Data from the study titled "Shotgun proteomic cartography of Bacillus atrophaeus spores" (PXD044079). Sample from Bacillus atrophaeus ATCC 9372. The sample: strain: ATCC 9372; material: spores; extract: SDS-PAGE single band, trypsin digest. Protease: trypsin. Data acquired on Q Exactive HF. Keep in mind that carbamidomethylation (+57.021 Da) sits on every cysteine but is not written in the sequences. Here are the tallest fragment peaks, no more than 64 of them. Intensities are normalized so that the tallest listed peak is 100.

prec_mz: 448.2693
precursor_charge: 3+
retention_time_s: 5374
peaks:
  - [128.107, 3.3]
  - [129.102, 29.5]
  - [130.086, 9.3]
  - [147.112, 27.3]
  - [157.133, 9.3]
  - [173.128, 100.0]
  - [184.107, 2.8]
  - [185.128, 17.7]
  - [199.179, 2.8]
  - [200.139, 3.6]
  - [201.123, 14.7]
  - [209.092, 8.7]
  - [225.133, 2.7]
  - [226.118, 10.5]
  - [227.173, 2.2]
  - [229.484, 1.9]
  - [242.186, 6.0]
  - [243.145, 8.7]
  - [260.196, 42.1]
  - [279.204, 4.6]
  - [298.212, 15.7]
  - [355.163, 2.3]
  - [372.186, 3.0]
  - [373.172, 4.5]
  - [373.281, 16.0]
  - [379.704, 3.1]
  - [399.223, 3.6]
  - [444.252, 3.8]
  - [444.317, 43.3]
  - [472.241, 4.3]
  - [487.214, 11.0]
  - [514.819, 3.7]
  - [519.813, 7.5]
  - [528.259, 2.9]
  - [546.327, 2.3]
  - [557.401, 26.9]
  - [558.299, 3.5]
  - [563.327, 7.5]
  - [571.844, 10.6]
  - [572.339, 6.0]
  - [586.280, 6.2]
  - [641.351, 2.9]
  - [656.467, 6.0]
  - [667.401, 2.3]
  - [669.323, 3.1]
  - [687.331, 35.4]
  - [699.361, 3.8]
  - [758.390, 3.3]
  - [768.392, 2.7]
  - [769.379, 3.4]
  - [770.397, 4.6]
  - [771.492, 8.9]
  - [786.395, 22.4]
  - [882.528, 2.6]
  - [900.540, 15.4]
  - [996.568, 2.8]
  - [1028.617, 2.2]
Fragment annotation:
147.11,y1
260.20,y2
373.28,y3
444.32,y4
557.40,y5
279.20,y5^2
656.47,y6
771.49,y7
900.54,y8
514.82,y9^2
571.84,y10^2
201.12,b2
687.33,b6
786.40,b7
129.10,y1-H2O
130.09,y1-NH3
242.19,y2-H2O
882.53,y8-H2O
563.33,y10-NH3^2
669.32,b6-H2O
768.39,b7-H2O
769.38,b7-NH3
173.13,a2
157.13,internal LA-CO
185.13,internal LA
199.18,internal IL-CO
227.17,internal IL
243.15,internal NK
298.21,internal LAI
355.16,internal KED-H2O
372.19,internal NKE
373.17,internal KED
399.22,internal DVLA
472.24,internal KEDV
487.21,internal NKED
Hits:
#1 SLNKEDVLAILK, 99%
Modifications: none | Molecular formula: C60H107N15O19 | Backbone bonds with an ion: 10 of 11 | Species: Bacillus atrophaeus | Residues whose order the peaks leave open: S1-L2